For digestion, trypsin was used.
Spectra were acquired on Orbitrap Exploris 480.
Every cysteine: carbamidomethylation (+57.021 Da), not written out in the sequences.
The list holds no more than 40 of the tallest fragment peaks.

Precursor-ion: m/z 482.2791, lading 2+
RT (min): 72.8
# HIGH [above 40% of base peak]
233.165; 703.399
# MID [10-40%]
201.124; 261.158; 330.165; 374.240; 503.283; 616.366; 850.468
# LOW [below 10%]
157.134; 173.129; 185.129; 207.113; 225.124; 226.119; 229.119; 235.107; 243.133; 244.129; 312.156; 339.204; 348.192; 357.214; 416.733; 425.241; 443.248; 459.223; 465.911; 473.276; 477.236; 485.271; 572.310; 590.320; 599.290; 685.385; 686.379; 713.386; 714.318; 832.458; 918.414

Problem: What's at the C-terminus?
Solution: Lysine, K.

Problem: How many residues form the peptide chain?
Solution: Length: 8 residues.

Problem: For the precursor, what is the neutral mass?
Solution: The calculation (m/z − 1.00728) × 2 returns 962.544 Da.

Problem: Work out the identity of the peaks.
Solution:
374.240 → y3+ +LNK
503.283 → y4+ +E
616.366 → y5+ +L
850.468 → y7+ +FS
261.158 → b2+ +LF
348.192 → b3+ +S
590.320 → b5+ +LE
703.399 → b6+ +L
244.129 → y2-NH3+
357.214 → y3-NH3+
485.271 → y4-H2O+
686.379 → y6-NH3+
832.458 → y7-H2O+
416.733 → y7-H2O++
572.310 → b5-H2O+
233.165 → a2+
473.276 → p-H2O++
173.129 → int. SL-CO
201.124 → int. SL
207.113 → int. FS-CO
225.124 → int. LE-H2O
235.107 → int. FS
243.133 → int. LE
312.156 → int. SLE-H2O
330.165 → int. SLE
443.248 → int. SLEL
477.236 → int. FSLE

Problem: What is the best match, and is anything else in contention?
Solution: LFSLELNK
Probability: 99%
Also possible: none in contention

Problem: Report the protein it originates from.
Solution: Magnesium-protoporphyrin IX monomethyl ester [oxidative] cyclase 2, chloroplastic (CTH1, Q9AR22), residues 79 to 86 (other genes whose proteins hold it: 1).

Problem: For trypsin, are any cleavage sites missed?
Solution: Zero missed sites.